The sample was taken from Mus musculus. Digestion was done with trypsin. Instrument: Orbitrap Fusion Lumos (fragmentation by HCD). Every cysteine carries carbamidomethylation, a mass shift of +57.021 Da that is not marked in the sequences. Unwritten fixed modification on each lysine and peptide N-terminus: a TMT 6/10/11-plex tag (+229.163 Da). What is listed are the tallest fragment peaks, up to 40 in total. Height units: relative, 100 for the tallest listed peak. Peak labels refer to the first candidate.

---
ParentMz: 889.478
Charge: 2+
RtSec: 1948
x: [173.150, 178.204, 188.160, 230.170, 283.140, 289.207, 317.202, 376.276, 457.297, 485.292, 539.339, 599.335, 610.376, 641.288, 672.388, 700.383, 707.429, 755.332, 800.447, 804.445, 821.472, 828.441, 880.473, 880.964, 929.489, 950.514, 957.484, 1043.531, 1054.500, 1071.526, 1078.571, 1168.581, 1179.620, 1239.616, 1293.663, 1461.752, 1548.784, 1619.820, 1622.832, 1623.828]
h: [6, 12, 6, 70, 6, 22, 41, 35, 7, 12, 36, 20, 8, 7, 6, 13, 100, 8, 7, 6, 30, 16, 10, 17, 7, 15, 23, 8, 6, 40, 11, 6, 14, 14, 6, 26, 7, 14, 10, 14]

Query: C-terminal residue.
Residue: lysine (K).

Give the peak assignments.
376.28 (y1 +K) | 539.34 (y2 +Y) | 610.38 (y3 +A) | 707.43 (y4 +P) | 821.47 (y5 +N) | 950.51 (y6 +E) | 1078.57 (y7 +Q) | 1179.62 (y8 +T) | 1293.66 (y9 +N) | 1461.75 (y11 +PA) | 317.20 (b1 +S) | 485.29 (b3 +PA) | 599.34 (b4 +N) | 700.38 (b5 +T) | 828.44 (b6 +Q) | 957.48 (b7 +E) | 1071.53 (b8 +N) | 1168.58 (b9 +P) | 1239.62 (b10 +A) | 804.45 (y5-NH3) | 1054.50 (b8-NH3) | 289.21 (a1) | 457.30 (a3) | 672.39 (a5) | 800.45 (a6) | 929.49 (a7) | 1043.53 (a8) | 880.47 (precursor-H2O(2+)) | 880.96 (precursor-NH3(2+)) | 283.14 (internal PAN) | 641.29 (internal PANTQE) | 230.17 (tag ion)

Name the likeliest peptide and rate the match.
#1 SPANTQENPAYK: confident, 99%